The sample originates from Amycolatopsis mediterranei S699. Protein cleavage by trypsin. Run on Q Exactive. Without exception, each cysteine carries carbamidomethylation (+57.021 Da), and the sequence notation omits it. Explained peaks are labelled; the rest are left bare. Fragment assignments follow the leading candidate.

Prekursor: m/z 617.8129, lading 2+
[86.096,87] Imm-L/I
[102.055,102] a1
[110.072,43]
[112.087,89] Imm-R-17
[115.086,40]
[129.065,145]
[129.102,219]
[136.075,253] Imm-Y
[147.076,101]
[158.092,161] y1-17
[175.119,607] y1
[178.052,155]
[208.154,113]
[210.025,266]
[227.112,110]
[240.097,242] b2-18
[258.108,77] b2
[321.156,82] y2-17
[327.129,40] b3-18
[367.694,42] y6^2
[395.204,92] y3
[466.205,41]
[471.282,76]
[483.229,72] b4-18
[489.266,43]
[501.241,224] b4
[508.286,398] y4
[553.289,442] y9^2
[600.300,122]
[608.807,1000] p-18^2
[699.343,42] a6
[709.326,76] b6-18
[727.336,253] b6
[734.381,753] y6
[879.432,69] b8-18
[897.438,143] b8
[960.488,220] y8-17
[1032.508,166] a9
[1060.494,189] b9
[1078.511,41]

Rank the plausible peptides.
EQSRPELGYR, probability 99%

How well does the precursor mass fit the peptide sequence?
Calculated m/z 617.8124 implies an error of +0.8 ppm.

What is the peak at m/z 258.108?
m/z 258.108, ion b2, the first 2 residues (EQ), charge 1+.